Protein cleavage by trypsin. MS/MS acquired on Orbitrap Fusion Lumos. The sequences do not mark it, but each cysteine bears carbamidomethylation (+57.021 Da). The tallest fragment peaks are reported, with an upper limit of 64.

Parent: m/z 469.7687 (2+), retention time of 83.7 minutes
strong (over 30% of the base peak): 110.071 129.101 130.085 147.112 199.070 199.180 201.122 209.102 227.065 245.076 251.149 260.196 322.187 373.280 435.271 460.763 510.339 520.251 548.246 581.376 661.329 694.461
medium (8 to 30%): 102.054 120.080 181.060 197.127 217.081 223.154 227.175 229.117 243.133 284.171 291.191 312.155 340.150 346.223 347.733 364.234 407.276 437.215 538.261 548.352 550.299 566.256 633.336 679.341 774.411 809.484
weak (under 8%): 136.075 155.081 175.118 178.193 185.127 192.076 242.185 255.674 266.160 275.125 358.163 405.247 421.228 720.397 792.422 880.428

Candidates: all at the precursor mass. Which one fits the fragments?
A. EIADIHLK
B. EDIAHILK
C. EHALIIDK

EDIAHILK, candidate B.

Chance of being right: 99%
Peak identities:
y1: 147.112
y2: 260.196
y3: 373.280
y4: 510.339
y4++: 255.674
y5: 581.376
y5++: 291.191
y6: 694.461
y6++: 347.733
y7: 809.484
y7++: 405.247
b2: 245.076
b3: 358.163
b5: 566.256
b6: 679.341
b7: 792.422
y1-H2O: 129.101
y1-NH3: 130.085
y2-H2O: 242.185
b2-H2O: 227.065
b3-H2O: 340.150
b5-H2O: 548.246
b6-H2O: 661.329
b7-H2O: 774.411
a1: 102.054
a2: 217.081
a5: 538.261
precursor-H2O++: 460.763
int(IA): 185.127
int(IL-CO): 199.180
int(DI-CO): 201.122
int(AH): 209.102
int(HI-CO): 223.154
int(IL): 227.175
int(DI): 229.117
int(HI): 251.149
int(IAH): 322.187
int(HIL): 364.234
int(IAHI): 435.271
int(DIAH): 437.215
immonium H: 110.071